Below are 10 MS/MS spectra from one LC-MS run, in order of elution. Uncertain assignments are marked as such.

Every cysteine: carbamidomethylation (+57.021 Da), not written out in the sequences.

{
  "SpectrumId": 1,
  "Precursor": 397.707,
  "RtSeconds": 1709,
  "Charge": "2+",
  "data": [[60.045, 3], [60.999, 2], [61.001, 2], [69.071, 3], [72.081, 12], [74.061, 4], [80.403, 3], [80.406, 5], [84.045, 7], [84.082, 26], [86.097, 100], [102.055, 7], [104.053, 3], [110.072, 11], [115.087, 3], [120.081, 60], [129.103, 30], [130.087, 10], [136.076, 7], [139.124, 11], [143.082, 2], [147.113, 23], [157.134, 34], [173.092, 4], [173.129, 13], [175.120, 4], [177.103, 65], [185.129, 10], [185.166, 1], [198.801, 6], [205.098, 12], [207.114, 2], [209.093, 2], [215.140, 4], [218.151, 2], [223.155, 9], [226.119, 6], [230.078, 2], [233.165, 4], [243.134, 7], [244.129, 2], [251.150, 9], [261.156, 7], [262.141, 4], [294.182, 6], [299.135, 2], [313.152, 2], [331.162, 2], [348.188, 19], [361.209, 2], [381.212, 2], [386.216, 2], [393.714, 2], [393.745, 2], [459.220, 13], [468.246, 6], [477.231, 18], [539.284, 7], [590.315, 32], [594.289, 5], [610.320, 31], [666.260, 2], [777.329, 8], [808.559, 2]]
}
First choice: GFLESNK, strong
Theoretical neutral mass: 793.3970 Da; Order not fixed by the main ion series: G1-F2
Peak assignments: imm(L/I) (86.097), a2 (177.103), imm(F) (120.081), y5 (590.315), y1-H2O (129.103), imm(K-NH3) (84.082), y1 (147.113), y3 (348.188), y4 (477.231), y4-H2O (459.220), b2 (205.098), y1-NH3 (130.087), y2 (261.156), imm(E) (102.055), imm(E-H2O) (84.045), internal LE (243.134), internal LE-CO (215.140), imm(S) (60.045), y2-NH3 (244.129), y3-NH3 (331.162)
Probable co-eluting peptide: ALAASSFK [z=2] - b2 (185.129), y2 (294.182), y3 (381.212), y4 (468.246), y5 (539.284), y6 (610.320)

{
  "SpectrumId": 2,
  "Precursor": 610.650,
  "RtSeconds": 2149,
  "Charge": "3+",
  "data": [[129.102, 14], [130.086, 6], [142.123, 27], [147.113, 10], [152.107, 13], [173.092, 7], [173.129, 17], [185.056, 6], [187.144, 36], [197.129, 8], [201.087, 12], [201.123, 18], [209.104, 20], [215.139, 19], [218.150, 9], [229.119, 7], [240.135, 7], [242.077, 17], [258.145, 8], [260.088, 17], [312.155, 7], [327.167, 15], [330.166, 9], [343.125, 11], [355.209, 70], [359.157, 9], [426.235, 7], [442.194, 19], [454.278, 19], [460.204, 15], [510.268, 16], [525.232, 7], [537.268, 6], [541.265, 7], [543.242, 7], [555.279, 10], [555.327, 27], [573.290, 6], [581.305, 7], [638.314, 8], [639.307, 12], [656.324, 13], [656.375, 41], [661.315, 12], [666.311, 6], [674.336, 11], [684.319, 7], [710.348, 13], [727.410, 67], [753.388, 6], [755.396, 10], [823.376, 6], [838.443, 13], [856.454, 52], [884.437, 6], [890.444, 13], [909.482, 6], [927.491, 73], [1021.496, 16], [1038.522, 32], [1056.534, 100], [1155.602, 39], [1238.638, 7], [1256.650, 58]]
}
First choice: LTDSGVTVEAEATTVHAK isolated at M+1, strong
Theoretical neutral mass: 1827.9214 Da; Order not fixed by the main ion series: L1-T2, S4-V6
Peak assignments: y10 (1056.534), y9 (927.491), y3 (355.209), y7 (727.410), y12 (1256.650), y8 (856.454), y6 (656.375), y11 (1155.602), a2 (187.144), y10-H2O (1038.522), y5 (555.327), internal HA (209.104), b2 (215.139), y4 (454.278), y2-NH3 (201.123), internal DSG-H2O (242.077), internal DSG (260.088), y1-H2O (129.102), b7-H2O (656.324), y8-H2O (838.443), internal EA (201.087), b7 (674.336), y1 (147.113), b8-H2O (755.396), b6-H2O (555.279), y2 (218.150), b3 (330.166), internal DSGV (359.157), internal GVT (258.145), b2-H2O (197.129), internal AT (173.092), b3-H2O (312.155), internal GVT-H2O (240.135), internal VE (229.119), y12-H2O (1238.638), b6 (573.290), b9-H2O (884.437), y9-H2O (909.482), y1-NH3 (130.086)

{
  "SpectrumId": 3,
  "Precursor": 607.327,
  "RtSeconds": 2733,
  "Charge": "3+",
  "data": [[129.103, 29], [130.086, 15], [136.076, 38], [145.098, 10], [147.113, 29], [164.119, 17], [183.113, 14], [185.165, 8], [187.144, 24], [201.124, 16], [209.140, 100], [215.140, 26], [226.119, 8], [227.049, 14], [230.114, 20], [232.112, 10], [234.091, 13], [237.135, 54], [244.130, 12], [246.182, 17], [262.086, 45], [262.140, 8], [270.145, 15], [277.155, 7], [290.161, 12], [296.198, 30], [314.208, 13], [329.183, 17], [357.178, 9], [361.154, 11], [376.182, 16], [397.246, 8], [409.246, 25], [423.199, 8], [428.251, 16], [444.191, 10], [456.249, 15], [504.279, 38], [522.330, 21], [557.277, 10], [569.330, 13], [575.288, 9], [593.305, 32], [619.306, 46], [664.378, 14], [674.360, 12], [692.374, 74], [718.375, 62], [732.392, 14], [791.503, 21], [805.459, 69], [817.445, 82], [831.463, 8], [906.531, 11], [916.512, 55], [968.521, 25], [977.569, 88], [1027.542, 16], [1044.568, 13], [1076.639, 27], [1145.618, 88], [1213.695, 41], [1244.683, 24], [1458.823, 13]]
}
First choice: unknown
Part of the spectrum fits: TCVTLVTQVVVDKNDK [z=3] - y1 (147.113), b2 (262.086), y2 (262.140), b3 (361.154), y3 (376.182), y4 (504.279), b5 (575.288), y5 (619.306), y6 (718.375), y7 (817.445), y8 (916.512), y9 (1044.568), y10 (1145.618), y11 (1244.683), y13 (1458.823)

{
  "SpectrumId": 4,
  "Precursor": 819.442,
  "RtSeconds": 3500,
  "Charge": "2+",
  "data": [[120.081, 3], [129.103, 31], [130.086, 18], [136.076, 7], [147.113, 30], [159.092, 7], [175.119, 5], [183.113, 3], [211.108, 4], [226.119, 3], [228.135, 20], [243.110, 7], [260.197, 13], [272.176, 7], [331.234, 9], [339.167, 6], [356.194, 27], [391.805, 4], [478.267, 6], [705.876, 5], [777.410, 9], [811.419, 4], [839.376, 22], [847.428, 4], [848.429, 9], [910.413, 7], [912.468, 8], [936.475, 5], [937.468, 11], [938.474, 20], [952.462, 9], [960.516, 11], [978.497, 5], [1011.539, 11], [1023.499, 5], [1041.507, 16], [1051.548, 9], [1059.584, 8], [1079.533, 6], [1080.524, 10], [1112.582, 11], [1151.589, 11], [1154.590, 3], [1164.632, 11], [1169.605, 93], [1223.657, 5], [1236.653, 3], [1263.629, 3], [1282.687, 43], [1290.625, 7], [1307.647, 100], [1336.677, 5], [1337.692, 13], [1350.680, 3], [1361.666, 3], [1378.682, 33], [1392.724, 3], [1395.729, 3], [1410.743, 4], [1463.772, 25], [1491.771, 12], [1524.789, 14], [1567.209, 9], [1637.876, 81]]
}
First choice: not identified

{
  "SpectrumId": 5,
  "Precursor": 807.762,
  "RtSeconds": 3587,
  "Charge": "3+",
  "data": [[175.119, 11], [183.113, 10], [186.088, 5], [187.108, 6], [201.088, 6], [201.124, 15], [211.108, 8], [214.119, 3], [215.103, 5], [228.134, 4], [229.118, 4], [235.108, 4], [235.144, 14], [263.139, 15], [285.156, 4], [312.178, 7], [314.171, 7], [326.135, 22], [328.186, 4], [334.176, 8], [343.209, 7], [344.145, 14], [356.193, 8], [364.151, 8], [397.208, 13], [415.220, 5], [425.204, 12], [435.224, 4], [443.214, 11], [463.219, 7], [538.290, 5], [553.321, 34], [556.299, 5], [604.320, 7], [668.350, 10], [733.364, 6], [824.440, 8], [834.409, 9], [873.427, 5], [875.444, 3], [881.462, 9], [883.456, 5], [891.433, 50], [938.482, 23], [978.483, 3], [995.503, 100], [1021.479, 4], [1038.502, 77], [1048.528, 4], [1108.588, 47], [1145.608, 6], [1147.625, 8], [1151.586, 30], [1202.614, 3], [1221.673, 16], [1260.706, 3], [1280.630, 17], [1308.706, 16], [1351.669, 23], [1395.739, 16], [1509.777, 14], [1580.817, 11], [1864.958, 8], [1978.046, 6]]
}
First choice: EVDVIVNAANSSLLGGGGVDGAIHR isolated at M+1, strong
Theoretical neutral mass: 2419.2455 Da; Order not fixed by the main ion series: E1-V2, N7-A8, G18-V19, G21-I23
Peak assignments: y11 (995.503), y12 (1108.588), y5 (553.321), y10 (938.482), b3-H2O (326.135), y13 (1221.673), y15 (1395.739), y14 (1308.706), a2 (201.124), b3 (344.145), y16 (1509.777), b4-H2O (425.204), y17 (1580.817), b4 (443.214), y1 (175.119), y6 (668.350), y9 (881.462), b2-H2O (211.108), internal VNAA (356.193), y8 (824.440), y20 (1864.958), internal VDV (314.171), y2 (312.178), y21 (1978.046), internal VD-CO (187.108), a4 (415.220), internal VD (215.103), y19++ (883.456), b5 (556.299), internal NA (186.088), b5-H2O (538.290), b2 (229.118), internal DVI (328.186), internal VNA (285.156), internal LGG (228.134), internal VN (214.119), y11-NH3 (978.483)
Probable co-eluting peptide: VYAEIFGTENFPAR [z=2] - b2 (263.139), b3 (334.176), y3 (343.209), b4 (463.219), y5 (604.320), y6 (733.364), y7 (834.409), y8 (891.433), y9 (1038.502), y10 (1151.586), y11 (1280.630), y12 (1351.669)

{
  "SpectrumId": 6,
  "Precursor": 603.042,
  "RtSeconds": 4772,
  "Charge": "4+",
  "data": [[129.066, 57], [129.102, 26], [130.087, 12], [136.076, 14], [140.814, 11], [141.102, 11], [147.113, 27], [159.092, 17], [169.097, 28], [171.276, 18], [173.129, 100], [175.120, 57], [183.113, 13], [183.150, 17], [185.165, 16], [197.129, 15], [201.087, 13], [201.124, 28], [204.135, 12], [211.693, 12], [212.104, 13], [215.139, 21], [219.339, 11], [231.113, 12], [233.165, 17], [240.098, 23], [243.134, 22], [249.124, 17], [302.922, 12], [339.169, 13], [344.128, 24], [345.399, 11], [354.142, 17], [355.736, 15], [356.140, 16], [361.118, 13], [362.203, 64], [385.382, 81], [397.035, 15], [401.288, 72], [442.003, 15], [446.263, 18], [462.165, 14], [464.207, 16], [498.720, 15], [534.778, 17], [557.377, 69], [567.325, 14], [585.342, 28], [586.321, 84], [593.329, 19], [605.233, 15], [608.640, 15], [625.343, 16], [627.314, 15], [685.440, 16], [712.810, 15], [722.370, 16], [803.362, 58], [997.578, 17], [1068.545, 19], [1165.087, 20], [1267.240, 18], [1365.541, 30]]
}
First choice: unidentified

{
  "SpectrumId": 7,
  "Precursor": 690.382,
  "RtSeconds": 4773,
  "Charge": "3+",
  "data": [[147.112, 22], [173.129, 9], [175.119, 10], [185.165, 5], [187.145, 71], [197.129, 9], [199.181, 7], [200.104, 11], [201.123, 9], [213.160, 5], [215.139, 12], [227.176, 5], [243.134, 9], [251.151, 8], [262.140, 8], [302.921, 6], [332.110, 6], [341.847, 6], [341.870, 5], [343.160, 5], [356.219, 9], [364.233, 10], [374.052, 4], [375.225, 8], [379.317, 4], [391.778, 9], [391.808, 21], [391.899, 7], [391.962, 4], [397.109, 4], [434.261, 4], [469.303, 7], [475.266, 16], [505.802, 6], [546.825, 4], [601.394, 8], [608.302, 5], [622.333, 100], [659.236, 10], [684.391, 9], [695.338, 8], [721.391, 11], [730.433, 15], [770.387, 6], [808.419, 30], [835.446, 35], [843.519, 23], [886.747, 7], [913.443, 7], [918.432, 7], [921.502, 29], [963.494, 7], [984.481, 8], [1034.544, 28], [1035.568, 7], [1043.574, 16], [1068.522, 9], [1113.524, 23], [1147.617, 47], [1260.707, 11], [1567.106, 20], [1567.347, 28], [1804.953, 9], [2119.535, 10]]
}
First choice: KVINPMDDAEIIELLIDK, strong
Theoretical neutral mass: 2068.1126 Da; Protein: Transcription termination factor Rho (rho, A0A0B7H1W5); Position in protein: 490-507; Order not fixed by the main ion series: K1-D8
Peak assignments: y7 (843.519), b10 (1113.524), y1 (147.112), y6 (730.433), y2 (262.140), y3 (375.225), y5 (601.394), b9 (984.481), b8 (913.443)
Probable co-eluting peptide: ISDEIIHLIAQNVFSNVR [z=3] - y1 (175.119), b2 (201.123), y4 (475.266), y5 (622.333), b7 (808.419), y7 (835.446), b8 (921.502), y8 (963.494), y9 (1034.544), y10 (1147.617), y11 (1260.707)

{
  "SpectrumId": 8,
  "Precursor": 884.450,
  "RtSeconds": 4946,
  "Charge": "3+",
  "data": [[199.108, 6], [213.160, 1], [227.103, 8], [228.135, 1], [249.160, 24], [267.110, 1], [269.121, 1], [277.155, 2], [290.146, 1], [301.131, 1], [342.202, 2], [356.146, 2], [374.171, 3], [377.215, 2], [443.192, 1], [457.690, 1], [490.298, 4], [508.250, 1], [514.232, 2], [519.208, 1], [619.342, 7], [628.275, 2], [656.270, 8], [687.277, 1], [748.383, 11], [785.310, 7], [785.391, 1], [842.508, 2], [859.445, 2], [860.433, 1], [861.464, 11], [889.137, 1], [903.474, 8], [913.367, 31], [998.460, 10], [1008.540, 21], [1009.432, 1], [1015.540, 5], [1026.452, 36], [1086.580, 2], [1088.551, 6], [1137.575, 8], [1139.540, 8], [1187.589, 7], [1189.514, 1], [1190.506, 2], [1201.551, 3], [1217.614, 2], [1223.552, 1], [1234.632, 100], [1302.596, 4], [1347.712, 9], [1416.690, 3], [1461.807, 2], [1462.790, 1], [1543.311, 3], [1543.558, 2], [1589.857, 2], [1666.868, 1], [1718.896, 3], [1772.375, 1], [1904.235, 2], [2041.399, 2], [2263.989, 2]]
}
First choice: none found
Part of the spectrum fits: YIPEEYHEQLIPEFLEELTTR [z=3] - b2 (277.155), y3 (377.215), y4 (490.298), y5 (619.342), y6 (748.383), y7 (861.464), y8 (1008.540), y9 (1137.575), b9 (1189.514), y10 (1234.632), b10 (1302.596), y11 (1347.712)

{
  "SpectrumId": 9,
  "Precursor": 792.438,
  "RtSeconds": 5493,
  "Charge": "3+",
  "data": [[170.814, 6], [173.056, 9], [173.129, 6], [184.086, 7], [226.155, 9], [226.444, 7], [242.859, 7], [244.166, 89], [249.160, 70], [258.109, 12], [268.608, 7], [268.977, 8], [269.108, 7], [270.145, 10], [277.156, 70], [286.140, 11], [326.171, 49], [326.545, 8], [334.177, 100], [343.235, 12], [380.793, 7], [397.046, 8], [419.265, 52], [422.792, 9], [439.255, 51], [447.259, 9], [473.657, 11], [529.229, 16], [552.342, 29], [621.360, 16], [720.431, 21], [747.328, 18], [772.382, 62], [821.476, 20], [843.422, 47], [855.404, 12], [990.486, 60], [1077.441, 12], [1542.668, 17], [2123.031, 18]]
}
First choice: none found
Part of the spectrum fits: YLGIPIDLLSVTVFAGDEQVPK [z=3] - y2 (244.166), b2 (277.156), b3 (334.177), y3 (343.235), b4 (447.259), y7 (772.382), y8 (843.422), y9 (990.486)

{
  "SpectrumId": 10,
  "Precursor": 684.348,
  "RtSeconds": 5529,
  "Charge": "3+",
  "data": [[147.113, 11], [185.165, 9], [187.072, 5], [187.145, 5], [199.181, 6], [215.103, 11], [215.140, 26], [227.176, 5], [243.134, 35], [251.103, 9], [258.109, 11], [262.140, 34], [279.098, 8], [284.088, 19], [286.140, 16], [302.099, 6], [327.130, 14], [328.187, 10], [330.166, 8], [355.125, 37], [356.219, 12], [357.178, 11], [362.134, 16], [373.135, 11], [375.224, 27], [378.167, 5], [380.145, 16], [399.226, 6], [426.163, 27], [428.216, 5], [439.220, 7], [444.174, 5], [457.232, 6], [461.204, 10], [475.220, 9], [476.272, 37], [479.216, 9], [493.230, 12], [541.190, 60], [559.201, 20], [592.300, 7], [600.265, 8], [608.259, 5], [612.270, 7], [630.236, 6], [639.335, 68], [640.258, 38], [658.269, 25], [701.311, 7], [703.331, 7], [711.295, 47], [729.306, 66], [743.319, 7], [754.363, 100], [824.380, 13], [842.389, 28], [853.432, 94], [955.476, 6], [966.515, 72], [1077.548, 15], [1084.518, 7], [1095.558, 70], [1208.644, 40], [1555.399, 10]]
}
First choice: none found

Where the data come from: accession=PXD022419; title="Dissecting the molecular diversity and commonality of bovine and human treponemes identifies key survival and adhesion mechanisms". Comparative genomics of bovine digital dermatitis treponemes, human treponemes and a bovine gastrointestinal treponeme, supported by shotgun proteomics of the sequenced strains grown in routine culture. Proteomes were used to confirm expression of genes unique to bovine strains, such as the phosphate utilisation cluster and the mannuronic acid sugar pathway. Sample conditions: organism: Treponema phagedenis; material: cell pellet. The protease used was trypsin. The mass spectrometer was Q Exactive.